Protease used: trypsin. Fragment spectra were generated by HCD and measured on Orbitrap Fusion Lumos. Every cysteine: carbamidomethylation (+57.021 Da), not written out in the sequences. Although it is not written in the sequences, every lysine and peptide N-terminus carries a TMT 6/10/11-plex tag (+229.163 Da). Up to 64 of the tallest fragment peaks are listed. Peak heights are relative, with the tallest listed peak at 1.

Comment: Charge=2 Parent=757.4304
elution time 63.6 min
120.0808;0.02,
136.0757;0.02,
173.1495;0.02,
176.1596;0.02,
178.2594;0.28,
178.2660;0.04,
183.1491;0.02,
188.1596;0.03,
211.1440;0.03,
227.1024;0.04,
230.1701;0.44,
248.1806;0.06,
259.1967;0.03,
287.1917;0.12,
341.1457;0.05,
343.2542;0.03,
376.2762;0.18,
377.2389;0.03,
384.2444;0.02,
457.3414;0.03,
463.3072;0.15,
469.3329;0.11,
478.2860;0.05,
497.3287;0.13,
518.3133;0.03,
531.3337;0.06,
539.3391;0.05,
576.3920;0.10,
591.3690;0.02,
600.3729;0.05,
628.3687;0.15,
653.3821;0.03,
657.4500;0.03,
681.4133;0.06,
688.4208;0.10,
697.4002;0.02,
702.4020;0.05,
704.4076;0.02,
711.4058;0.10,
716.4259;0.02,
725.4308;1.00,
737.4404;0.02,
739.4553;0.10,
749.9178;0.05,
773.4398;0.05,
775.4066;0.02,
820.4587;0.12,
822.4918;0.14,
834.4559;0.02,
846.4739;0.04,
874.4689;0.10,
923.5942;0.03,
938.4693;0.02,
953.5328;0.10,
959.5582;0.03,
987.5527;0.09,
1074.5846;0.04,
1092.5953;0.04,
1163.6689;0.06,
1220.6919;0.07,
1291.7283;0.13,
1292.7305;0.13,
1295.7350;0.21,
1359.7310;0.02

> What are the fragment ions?
y1 (376.2762), y2 (463.3072), y3 (576.3920), y4 (739.4553), b1 (287.1917), b2 (384.2444), b3 (497.3287), b4 (628.3687), b5 (775.4066), b6 (938.4693), y5-CH4SO (822.4918), y6-CH4SO (953.5328), y8-CH4SO (1163.6689), b5-CH4SO (711.4058), b6-CH4SO (874.4689), b7-CH4SO (987.5527), b8-CH4SO (1074.5846), a1 (259.1967), a3 (469.3329), a4 (600.3729), precursor-CH4SO 2+ (725.4308), immonium Y (136.0757), whole tag (230.1701)

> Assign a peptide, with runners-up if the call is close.
1. GPLMM(+15.99)YISK (prob. 0.98)

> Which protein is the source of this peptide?
Elongation factor 2 (EEF2, P09445), residues 392 to 400 (shared; other genes: 3).

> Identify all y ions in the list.
y1, y2, y3 and y4.

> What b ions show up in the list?
b1, b2, b3, b4, b5 and b6.